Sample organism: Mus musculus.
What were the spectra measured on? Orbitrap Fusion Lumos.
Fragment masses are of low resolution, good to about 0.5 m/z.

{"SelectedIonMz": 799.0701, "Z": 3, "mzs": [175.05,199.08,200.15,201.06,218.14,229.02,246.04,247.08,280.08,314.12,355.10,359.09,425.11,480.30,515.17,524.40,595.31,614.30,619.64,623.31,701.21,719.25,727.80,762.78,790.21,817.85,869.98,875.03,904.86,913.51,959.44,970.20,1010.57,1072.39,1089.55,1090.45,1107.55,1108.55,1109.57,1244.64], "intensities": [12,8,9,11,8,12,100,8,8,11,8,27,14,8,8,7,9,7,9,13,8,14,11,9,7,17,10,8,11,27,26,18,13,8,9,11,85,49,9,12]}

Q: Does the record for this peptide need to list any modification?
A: Yes, as follows: phosphorylation on S8.

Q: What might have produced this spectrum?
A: MNILSSQS[Phospho]PLHPSTLNAVIHR
Posterior probability: 0.90
Close rivals: MNILSS[Phospho]QSPLHPSTLNAVIHR - 0.10

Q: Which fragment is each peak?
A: 175.05 -> y1 | 218.14 -> a2 | 229.02 -> b2-NH3 | 246.04 -> b2 | 280.08 -> b5++ | 355.10 -> y6++ | 359.09 -> b3 | 425.11 -> y3 | 524.40 -> y4 | 595.31 -> y5 | 623.31 -> y11++ | 727.80 -> y13++ or b13-H2O++ | 869.98 -> y16-H3PO4++ | 913.51 -> y17-H3PO4++ | 970.20 -> y18-H3PO4++ | 1010.57 -> y9 | 1089.55 -> y10-H2O | 1107.55 -> y10 | 1108.55 -> y10 13C | 1244.64 -> y11

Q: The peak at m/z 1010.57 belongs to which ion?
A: The ion y9 accounts for m/z 1010.57: the last 9 residues (STLNAVIHR), charge 1+.

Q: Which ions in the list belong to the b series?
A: b2, b3 and b5.

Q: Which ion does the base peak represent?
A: m/z 246.04 = b2; the first 2 residues (MN), charge 1+.

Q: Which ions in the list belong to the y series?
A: y1, y3, y4, y5, y6, y9, y10 and y11.